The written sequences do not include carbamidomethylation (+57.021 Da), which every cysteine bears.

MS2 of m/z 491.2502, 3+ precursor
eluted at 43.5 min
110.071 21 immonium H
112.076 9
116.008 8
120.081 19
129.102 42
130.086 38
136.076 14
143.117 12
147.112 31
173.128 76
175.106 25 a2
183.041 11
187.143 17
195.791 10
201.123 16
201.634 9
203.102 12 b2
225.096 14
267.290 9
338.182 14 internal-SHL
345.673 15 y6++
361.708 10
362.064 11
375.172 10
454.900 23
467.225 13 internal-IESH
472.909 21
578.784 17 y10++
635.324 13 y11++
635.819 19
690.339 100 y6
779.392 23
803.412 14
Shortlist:
* TTIESHLPTTSER 90%
Mods: none
Chemical formula: C61H102N18O24
Monoisotopic mass: 1470.7314 Da
Precursor mass error: -1.8 ppm
Explained intensity: 33%
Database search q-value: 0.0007
Measured neutral mass: 1470.729 Da
Order not shown by the fragments: E4-L7, P8-R13

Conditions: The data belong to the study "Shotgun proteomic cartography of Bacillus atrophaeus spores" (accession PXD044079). Sampled organism(s): Bacillus atrophaeus ATCC 9372. Sample conditions: strain: ATCC 9372; material: spores; extract: SDS-PAGE single band, trypsin digest. Peptides were generated by digestion with trypsin. Mass spectrometer: Q Exactive HF.